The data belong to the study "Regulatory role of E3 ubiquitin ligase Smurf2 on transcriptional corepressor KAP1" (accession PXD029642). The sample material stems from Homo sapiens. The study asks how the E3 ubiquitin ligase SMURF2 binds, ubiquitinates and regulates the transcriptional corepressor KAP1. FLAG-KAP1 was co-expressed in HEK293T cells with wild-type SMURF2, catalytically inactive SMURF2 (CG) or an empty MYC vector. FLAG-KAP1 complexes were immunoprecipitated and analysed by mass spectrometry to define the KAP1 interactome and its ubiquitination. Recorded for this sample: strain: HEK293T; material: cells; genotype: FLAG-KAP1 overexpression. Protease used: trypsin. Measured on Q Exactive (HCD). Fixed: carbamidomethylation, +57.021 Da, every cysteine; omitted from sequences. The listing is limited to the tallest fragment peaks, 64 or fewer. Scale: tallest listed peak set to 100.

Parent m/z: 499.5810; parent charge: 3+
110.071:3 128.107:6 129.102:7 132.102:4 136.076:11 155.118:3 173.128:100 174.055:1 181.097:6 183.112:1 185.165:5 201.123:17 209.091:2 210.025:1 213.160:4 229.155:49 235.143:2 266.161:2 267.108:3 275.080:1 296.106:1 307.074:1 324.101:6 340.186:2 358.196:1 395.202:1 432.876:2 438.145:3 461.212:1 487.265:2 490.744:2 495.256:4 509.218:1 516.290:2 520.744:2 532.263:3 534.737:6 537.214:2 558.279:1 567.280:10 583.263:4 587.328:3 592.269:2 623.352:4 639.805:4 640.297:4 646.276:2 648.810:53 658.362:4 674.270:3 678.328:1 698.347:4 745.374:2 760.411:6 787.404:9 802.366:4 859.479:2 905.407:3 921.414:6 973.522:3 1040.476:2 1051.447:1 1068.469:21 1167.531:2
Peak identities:
| m/z | ion |
|---|---|
| 132.102 | y1 +L |
| 229.155 | y2 +P |
| 358.196 | y3 +E |
| 495.256 | y4 +H |
| 623.352 | y5 +K |
| 760.411 | y6 +H |
| 859.479 | y7 +V |
| 973.522 | y8 +N |
| 487.265 | y8(2+) |
| 567.280 | y9(2+) +C |
| 648.810 | y10(2+) +Y |
| 432.876 | y10(3+) |
| 698.347 | y11(2+) +V |
| 201.123 | b2 +TV |
| 340.186 | y3-H2O |
| 558.279 | y9-H2O(2+) |
| 639.805 | y10-H2O(2+) |
| 640.297 | y10-NH3(2+) |
| 183.112 | b2-H2O |
| 173.128 | a2 |
| 266.161 | int HK |
| 267.108 | int HE |
| 275.080 | int CN |
| 296.106 | int YC-CO |
| 324.101 | int YC |
| 395.202 | int KHE |
| 438.145 | int YCN |
| 532.263 | int HKHE |
| 537.214 | int VYCN |
| 110.071 | H immonium |
| 136.076 | Y immonium |
Proposed sequence: TVYCNVHKHEPL, 99%
Mods: only the fixed ones
Chemical formula: C66H101N19O19S
Calculated monoisotopic mass: 1495.7242 Da
Mass error: -2.0 ppm
Explained intensity: 72%
Observed mass: 1495.721 Da
Stretches of unproven order: none